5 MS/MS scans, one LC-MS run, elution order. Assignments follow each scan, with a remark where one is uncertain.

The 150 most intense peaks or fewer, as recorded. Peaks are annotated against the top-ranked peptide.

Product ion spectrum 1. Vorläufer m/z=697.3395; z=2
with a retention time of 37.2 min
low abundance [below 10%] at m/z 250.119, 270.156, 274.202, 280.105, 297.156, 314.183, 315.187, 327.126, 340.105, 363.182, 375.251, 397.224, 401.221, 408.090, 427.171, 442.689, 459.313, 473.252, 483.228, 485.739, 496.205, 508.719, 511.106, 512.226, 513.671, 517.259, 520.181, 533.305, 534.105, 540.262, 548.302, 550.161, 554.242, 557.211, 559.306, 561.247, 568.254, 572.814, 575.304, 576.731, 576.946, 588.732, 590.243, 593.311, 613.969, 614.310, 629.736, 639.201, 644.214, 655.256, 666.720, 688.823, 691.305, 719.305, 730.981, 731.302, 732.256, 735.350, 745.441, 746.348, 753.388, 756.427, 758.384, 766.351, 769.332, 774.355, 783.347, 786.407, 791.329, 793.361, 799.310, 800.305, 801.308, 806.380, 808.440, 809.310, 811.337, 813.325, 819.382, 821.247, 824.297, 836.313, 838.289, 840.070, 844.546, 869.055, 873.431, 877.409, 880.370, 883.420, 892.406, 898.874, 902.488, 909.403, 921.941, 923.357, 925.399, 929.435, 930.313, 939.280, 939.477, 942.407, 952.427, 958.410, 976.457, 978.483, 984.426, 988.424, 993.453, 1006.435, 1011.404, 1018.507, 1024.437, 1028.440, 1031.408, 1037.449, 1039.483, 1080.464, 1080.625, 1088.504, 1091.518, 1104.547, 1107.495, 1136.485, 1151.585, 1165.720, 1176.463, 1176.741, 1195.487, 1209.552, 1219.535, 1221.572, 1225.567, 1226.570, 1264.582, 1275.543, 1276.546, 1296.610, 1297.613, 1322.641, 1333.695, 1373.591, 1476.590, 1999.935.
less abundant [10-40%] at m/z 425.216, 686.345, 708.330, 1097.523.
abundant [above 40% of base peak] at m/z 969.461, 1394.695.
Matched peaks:
* 297.156 = b3
* 401.221 = y3
* 425.216 = b4
* 540.262 = y10-H2O(2+)
* 575.304 = b6-H2O
* 593.311 = b6
* 686.345 = y6
* 688.823 = precursor-NH3(2+)
* 691.305 = b7-NH3
* 708.330 = b7
* 783.347 = y7-H2O
* 892.406 = b9
* 952.427 = y9-NH3
* 969.461 = y9
* 993.453 = b10
* 1097.523 = y10
* 1219.535 = b12
* 1225.567 = y11
* 1226.570 = y11+i
* 1296.610 = y12
* 1297.613 = y12+i
Matches: {"PAQQPADPSTPER": "confident"}
Precursor error: +0.8 ppm; Bond coverage: 9 of 12; Organism: Homo sapiens; Order not fixed by the main ion series: P5-A6, P8-S9, P11-E12

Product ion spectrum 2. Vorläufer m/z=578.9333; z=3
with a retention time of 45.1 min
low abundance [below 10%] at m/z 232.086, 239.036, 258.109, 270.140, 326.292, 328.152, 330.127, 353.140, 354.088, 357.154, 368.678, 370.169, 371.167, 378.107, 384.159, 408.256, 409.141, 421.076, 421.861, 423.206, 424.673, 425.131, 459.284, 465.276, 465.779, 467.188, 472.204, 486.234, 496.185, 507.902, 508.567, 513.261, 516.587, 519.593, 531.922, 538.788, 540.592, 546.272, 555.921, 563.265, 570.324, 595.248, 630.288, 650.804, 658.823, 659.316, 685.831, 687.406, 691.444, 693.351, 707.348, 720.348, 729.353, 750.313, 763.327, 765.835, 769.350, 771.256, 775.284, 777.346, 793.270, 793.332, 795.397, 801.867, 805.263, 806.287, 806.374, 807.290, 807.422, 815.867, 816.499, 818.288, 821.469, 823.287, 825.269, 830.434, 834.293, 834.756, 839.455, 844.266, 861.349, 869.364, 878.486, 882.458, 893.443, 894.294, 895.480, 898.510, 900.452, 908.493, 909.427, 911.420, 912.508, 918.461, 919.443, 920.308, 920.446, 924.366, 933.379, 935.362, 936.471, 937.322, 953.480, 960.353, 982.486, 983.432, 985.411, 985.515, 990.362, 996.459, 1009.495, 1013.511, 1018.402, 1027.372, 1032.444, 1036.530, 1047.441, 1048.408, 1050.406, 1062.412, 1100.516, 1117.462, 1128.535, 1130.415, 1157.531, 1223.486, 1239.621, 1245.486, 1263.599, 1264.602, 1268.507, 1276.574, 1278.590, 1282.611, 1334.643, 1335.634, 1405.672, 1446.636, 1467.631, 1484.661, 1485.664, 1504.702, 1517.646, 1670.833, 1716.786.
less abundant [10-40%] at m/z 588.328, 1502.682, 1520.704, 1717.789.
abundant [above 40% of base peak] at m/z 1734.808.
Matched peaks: none made
Matches: unassigned

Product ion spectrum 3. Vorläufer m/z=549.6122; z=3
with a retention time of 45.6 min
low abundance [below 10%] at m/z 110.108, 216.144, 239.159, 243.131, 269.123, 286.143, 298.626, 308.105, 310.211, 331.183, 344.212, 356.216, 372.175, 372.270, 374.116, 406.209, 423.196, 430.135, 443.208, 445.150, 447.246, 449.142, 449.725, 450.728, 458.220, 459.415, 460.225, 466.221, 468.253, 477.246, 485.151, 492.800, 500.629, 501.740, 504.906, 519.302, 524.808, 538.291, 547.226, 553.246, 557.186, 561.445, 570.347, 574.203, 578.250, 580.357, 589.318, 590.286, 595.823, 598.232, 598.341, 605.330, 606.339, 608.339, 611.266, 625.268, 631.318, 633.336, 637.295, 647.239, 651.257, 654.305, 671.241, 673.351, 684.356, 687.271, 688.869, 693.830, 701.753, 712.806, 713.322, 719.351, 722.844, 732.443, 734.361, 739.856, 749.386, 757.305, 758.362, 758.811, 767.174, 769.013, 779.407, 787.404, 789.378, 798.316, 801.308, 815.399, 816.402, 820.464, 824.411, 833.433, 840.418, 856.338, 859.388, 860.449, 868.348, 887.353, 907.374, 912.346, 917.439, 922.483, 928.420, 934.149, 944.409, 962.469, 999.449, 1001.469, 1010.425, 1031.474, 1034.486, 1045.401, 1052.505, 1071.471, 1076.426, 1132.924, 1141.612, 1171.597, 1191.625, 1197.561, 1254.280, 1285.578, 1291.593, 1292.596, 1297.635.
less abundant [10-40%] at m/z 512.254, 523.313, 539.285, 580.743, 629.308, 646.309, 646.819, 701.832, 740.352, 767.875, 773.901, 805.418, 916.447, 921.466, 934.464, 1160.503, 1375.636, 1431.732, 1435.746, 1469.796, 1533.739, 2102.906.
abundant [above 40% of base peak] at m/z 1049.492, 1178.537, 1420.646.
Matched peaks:
* 356.216 = b3
* 372.175 = int EIE
* 374.116 = int EDE
* 458.220 = int EAEK
* 460.225 = y3-NH3
* 477.246 = y3
* 570.347 = a5
* 598.341 = b5
* 605.330 = y4
* 637.295 = y10-H2O(2+)
* 646.309 = y10(2+)
* 701.832 = y11-H2O(2+)
* 758.362 = y12-H2O(2+)
* 787.404 = y6-H2O
* 805.418 = y6
* 824.411 = b7-H2O
* 916.447 = y7-H2O
* 917.439 = y7-NH3
* 934.464 = y7
* 1031.474 = y8-H2O
* 1049.492 = y8
* 1160.503 = y9-H2O
* 1178.537 = y9
* 1291.593 = y10
* 1292.596 = y10+i
* 1420.646 = y11
* 1533.739 = y12
Matches: {"IIEIEDEAEKW[Oxidation]QK": "likely"}

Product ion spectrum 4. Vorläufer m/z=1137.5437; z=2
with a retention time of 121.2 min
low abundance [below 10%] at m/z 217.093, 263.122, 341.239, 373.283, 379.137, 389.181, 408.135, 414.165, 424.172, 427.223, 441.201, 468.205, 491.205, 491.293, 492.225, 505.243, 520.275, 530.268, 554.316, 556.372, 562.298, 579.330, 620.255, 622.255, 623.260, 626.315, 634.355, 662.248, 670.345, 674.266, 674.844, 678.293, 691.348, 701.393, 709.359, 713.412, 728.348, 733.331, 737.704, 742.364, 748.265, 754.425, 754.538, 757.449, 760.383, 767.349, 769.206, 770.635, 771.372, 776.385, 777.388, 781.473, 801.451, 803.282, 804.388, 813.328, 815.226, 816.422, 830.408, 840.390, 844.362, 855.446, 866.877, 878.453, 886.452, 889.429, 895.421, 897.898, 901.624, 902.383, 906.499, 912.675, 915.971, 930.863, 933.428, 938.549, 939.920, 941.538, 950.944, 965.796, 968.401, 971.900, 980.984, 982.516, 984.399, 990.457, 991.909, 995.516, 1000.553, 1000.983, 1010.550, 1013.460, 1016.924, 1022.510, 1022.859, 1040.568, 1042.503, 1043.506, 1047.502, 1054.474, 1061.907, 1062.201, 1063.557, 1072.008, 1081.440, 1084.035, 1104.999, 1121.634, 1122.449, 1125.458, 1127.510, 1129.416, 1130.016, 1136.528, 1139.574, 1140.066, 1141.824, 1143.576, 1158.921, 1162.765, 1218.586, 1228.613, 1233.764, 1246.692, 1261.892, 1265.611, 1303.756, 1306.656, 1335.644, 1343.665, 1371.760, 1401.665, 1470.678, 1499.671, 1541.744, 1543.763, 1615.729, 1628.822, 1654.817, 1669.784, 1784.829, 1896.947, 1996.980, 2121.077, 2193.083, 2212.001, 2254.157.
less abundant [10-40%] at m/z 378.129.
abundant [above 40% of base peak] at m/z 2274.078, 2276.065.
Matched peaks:
* 378.129 = y3
* 562.298 = b4
* 620.255 = y5
* 691.348 = b5-H2O
* 709.359 = b5
* 733.331 = y6
* 771.372 = b13(2+)
* 804.388 = y7
* 895.421 = b7
* 933.428 = y8
* 982.516 = y9-CH4SO
* 1042.503 = b8
* 1043.506 = b8+i
* 1072.008 = y18-H2O(2+)
* 1470.678 = b12
* 1541.744 = b13
* 1654.817 = b14
* 1896.947 = b16
* 2274.078 = precursor
Matches: {"IREYFGEFGEIEAIELPM[Oxidation]D": "possible", "IREYFGEFGEIEAIELP[Oxidation]MD": "unlikely"}
Positional isomers that this scan does not fully resolve.

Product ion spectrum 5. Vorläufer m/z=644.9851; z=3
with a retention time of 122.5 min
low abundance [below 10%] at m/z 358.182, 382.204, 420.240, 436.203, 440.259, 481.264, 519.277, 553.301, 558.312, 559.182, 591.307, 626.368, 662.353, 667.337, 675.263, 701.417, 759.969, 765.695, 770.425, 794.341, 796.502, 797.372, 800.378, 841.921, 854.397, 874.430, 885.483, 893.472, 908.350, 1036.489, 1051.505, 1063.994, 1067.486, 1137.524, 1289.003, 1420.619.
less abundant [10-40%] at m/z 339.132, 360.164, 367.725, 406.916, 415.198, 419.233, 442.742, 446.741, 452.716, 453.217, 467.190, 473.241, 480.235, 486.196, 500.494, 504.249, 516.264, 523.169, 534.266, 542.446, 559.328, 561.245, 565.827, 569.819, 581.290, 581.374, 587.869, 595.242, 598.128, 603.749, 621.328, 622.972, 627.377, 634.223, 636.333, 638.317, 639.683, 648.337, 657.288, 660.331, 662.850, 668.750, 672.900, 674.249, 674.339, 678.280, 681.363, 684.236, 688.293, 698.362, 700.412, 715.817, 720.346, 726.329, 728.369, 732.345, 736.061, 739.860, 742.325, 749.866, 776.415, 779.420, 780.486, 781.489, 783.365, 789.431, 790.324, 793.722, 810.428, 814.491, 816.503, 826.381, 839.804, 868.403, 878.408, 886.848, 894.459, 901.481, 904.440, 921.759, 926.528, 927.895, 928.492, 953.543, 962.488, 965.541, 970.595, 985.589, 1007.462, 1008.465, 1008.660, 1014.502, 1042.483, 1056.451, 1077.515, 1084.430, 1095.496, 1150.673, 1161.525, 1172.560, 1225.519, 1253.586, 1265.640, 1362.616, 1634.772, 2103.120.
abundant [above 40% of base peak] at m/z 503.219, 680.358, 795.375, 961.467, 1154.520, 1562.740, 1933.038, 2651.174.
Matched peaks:
* 480.235 = y4
* 581.290 = y5
* 662.353 = y6-H2O
* 680.358 = y6
* 681.363 = y6+i
* 779.420 = y7
* 795.375 = b8
* 874.430 = b9-H2O
* 1007.462 = b10
* 1008.465 = b10+i
* 1154.520 = b11
* 1253.586 = b12
* 1362.616 = y12
* 1562.740 = y14
Matches: {"SLVASLAEPDFVVTDFAK + an aluminium ion in place of three protons (+23.958 Da) (site open)": "possible"}

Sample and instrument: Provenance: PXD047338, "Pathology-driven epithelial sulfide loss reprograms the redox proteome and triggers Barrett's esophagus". Sample species: Homo sapiens. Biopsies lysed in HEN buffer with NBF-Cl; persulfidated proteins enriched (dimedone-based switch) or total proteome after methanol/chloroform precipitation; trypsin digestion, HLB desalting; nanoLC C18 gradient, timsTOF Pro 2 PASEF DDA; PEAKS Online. Recorded for this sample: material: esophageal biopsy. Proteolysis was carried out with trypsin. Instrument for these spectra: timsTOF Pro 2.